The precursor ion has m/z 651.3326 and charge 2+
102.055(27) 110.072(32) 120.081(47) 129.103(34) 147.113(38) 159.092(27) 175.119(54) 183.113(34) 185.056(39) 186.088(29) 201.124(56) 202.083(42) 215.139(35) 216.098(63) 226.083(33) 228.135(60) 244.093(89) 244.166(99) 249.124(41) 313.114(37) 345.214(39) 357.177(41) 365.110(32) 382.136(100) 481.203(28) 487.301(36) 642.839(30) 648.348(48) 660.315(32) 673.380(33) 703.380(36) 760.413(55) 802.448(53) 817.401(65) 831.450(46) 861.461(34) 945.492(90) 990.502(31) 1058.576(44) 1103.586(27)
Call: NELNASWAQLR 99%
PTMs: none
Molecular formula: C56H88N18O18
Monoisotopic mass: 1300.6524 Da
Error: -1.3 ppm
Matched intensity: 35%
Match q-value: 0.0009
Neutral mass: 1300.651 Da
Interpreted peaks:
* 102.055 = imm E
* 159.092 = imm W
* 175.119 = y1
* 216.098 = a2
* 226.083 = b2-H2O
* 244.093 = b2
* 357.177 = b3
* 487.301 = y4
* 673.380 = y5
* 760.413 = y6
* 831.450 = y7
* 945.492 = y8
* 1058.576 = y9

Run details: Protease used: trypsin. Note that the data were acquired on Q Exactive HF with HCD fragmentation.